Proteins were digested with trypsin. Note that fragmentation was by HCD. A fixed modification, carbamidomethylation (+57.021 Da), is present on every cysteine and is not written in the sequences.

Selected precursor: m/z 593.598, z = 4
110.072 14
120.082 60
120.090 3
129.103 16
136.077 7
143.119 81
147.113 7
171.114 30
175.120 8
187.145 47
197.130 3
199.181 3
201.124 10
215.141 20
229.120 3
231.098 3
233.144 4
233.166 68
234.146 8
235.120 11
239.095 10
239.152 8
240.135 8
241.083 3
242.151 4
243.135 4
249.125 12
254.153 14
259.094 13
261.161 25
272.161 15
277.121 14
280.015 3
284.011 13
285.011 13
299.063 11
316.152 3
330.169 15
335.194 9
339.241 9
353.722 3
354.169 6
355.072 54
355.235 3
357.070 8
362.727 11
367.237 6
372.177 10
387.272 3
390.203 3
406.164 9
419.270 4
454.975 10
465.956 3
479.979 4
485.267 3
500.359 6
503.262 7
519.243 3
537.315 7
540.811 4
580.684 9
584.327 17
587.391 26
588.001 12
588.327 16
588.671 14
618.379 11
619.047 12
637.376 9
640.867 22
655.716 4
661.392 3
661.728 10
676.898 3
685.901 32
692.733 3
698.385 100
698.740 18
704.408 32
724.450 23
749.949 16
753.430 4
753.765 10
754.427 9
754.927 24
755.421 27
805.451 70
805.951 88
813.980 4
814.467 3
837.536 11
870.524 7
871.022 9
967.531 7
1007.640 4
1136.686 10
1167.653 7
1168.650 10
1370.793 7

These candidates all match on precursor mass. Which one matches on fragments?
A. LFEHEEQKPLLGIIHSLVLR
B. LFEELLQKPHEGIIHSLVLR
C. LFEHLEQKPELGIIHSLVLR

The answer is B. In terms of matched b and y ions, the counts are 15 for A, 24 for B and 15 for C.

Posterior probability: 99%
Identified fragments: {"H immonium": 110.072, "F immonium": 120.082, "y1": 175.120, "a2": 233.166, "b2": 261.161, "y6-18^2+": 353.722, "int. EEL-18": 354.169, "int. LLQ": 355.235, "y6^2+": 362.727, "int. EEL": 372.177, "y3": 387.272, "b3": 390.203, "int. FEE": 406.164, "y7^2+": 419.270, "int. EELL": 485.267, "y4": 500.359, "b4": 519.243, "b9-18^2+": 540.811, "y15^3+": 580.684, "y5": 587.391, "y16^3+": 618.379, "y11^2+": 637.376, "y17^3+": 661.392, "y12-18^2+": 676.898, "y12^2+": 685.901, "y18^3+": 704.408, "y6": 724.450, "y13^2+": 749.949, "y19^3+": 753.430, "y19^3+ 13C": 753.765, "y14^2+": 813.980, "y7": 837.536, "y15^2+": 870.524, "y15^2+ 13C": 871.022, "y9": 1007.640, "y10": 1136.686, "y12": 1370.793}